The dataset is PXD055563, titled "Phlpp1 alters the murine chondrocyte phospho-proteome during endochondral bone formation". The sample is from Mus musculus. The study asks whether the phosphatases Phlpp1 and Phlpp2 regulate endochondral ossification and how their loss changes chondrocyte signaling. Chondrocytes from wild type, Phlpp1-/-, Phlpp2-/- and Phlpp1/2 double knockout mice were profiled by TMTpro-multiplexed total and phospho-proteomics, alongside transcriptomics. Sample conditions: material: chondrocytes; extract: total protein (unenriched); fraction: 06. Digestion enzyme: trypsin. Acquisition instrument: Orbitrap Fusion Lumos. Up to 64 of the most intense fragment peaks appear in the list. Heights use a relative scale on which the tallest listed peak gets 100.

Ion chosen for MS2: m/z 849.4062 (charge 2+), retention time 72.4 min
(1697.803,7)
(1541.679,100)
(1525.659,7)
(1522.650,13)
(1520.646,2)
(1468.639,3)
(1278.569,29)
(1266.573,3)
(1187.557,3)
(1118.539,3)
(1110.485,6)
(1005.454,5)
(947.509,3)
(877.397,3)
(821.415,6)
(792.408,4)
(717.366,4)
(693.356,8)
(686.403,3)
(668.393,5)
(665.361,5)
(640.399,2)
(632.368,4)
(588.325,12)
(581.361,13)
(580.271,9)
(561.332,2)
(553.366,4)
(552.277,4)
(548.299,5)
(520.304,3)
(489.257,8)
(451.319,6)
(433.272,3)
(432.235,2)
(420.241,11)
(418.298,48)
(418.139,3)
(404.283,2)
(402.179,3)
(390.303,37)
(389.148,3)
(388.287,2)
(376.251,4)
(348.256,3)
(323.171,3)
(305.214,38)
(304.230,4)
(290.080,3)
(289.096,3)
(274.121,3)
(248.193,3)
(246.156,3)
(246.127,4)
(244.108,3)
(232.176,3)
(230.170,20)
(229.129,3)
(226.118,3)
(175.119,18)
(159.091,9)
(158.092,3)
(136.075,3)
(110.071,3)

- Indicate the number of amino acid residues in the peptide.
  Peptide length = 11 residues.

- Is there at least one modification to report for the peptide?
  Yes, it has a TMTpro tag on the N-terminus, carbamidomethylation on C2 and carbamidomethylation on C5.

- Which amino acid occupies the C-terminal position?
  R, arginine.

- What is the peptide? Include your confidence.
  - [TMTpro]-DC[Carbamidomethyl]IQC[Carbamidomethyl]EVGWAR (very strong, 99%)

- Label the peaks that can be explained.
  175.119 y1, 246.156 y2, 432.235 y3, 489.257 y4, 588.325 y5, 717.366 y6, 877.397 y7, 1005.454 y8, 1118.539 y9, 1278.569 y10, 420.241 b1, 580.271 b2, 693.356 b3, 821.415 b4, 1110.485 b6, 1266.573 b8, 158.092 y1-NH3, 229.129 y2-NH3, 552.277 a2, 665.361 a3, 1697.803 parent, 389.148 int. C[Carbamidomethyl]EV, 402.179 int. C[Carbamidomethyl]IQ, 418.139 int. QC[Carbamidomethyl]E, 159.091 Imm-W, 305.214 intact tag

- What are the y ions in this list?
  y1, y2, y3, y4, y5, y6, y7, y8, y9 and y10.

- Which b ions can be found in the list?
  b1, b2, b3, b4, b6 and b8.